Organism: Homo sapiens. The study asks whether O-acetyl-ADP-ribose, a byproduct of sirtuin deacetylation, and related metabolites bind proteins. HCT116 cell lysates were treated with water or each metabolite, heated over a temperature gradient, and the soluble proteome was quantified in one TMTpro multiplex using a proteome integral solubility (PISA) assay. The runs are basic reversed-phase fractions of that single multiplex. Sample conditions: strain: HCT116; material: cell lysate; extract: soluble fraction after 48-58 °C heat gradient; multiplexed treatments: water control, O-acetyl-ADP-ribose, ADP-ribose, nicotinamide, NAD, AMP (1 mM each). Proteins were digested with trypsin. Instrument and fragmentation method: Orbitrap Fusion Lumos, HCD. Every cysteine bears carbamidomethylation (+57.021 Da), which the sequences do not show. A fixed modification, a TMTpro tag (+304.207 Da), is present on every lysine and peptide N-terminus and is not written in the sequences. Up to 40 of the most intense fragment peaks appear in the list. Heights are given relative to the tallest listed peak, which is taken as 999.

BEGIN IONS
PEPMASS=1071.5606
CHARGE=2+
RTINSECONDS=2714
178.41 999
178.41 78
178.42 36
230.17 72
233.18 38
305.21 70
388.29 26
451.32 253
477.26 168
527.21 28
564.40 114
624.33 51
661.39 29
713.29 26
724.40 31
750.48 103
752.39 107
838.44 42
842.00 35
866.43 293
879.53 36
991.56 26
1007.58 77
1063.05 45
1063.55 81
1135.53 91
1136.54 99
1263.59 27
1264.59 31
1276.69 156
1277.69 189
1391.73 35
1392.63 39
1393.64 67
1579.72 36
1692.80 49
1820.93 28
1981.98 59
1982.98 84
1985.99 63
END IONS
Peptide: GDFQNPGDQEWLK, 99%
Modifications: only the fixed ones; Molecular formula: C84[13C]14H146N20[15N]4O29; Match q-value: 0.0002; Protein: Isoform 3 of Rho GTPase-activating protein 12 (ARHGAP12, Q8IWW6-3); Organism: Homo sapiens; Order not fixed by the main ion series: G1-D2, P6-D8
Matched peaks: 451.32 = y1; 564.40 = y2; 750.48 = y3; 879.53 = y4; 1007.58 = y5; 1276.69 = y8; 477.26 = b2; 624.33 = b3; 752.39 = b4; 866.43 = b5; 1135.53 = b8; 1263.59 = b9; 1392.63 = b10; 724.40 = a4; 838.44 = a5; 1063.05 = precursor-NH3^2; 527.21 = int PGDQE; 713.29 = int PGDQEW; 305.21 = cleaved tag; 1063.55 = precursor-NH3^2 13C; 1136.54 = b8 13C; 1264.59 = b9 13C; 1277.69 = y8 13C